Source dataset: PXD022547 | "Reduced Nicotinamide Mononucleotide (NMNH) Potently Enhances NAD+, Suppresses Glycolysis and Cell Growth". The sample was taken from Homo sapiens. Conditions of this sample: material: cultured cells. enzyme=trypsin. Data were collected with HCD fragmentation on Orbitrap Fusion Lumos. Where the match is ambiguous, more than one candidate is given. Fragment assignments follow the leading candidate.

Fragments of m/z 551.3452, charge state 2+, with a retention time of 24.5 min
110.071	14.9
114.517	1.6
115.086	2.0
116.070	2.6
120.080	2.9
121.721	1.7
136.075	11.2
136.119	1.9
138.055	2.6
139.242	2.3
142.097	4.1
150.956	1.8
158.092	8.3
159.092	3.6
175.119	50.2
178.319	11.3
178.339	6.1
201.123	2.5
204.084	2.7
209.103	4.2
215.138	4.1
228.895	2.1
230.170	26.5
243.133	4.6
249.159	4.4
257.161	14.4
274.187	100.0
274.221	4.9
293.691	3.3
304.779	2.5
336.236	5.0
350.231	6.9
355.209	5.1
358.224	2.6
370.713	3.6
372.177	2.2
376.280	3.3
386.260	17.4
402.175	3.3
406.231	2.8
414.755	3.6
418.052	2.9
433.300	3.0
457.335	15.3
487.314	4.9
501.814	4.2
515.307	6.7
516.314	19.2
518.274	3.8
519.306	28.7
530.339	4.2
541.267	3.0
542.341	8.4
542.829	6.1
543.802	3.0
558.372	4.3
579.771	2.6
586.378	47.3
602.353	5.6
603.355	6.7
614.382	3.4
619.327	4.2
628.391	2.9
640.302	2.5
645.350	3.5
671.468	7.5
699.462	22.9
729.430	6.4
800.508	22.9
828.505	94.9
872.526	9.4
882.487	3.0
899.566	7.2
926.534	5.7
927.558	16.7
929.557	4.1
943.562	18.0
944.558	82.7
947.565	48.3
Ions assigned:
y1-17	158.09
y1	175.12
int. EL-28	215.14
intact tag	230.17
int. EL	243.13
y2-17	257.16
y2	274.19
b4(2+)	350.23
int. ELE	372.18
b5(2+)	414.76
b2	457.34
y6(2+)	501.81
y4	516.31
precursor-18(2+)	542.34
precursor-17(2+)	542.83
a3	558.37
b3	586.38
y5	645.35
a4	671.47
b4	699.46
int. K(tmt)ELE	729.43
a5	800.51
b5	828.51
b6	927.56
Call: VK(tmt)ELEVR, very likely
Modified residues: a TMT 6/10/11-plex tag on K2
Theoretical neutral mass: 1100.6756 Da
Error: +0.2 ppm
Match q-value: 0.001
Observed mass: 1100.676 Da
Residues whose order the peaks leave open: none